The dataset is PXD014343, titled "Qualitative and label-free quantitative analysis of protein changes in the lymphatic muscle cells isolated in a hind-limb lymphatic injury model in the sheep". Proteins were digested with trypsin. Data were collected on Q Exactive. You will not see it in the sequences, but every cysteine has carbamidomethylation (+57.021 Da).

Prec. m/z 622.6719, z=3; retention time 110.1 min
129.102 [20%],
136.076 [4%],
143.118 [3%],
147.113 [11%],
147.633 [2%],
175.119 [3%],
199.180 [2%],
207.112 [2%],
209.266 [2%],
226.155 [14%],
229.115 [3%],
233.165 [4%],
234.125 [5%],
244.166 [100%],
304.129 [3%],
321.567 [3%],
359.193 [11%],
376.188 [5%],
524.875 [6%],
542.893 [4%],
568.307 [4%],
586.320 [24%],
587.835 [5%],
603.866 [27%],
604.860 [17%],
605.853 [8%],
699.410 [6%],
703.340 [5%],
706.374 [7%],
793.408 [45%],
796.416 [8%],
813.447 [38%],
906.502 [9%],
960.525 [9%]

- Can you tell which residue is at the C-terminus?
  Lysine [K].

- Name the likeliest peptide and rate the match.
  KAGTDLLNFLSSFIDPK, 0.99

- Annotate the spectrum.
  147.113: y1
244.166: y2
359.193: y3
706.374: y6
793.408: y7
906.502: y8
586.320: b6
699.410: b7
813.447: b8
129.102: y1-H2O
226.155: y2-H2O
568.307: b6-H2O
796.416: b8-NH3
376.188: internal FID

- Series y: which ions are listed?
  y1, y2, y3, y6, y7 and y8.

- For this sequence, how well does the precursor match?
  The m/z calculates to 622.6718, so the error is +0.2 ppm.

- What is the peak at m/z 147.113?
  m/z 147.113, ion y1, the last residue (K), charge 1+.

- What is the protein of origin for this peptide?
  Apolipoprotein A-II (JEQ12_001099, A0A6P3E7G9), residues 78 to 94.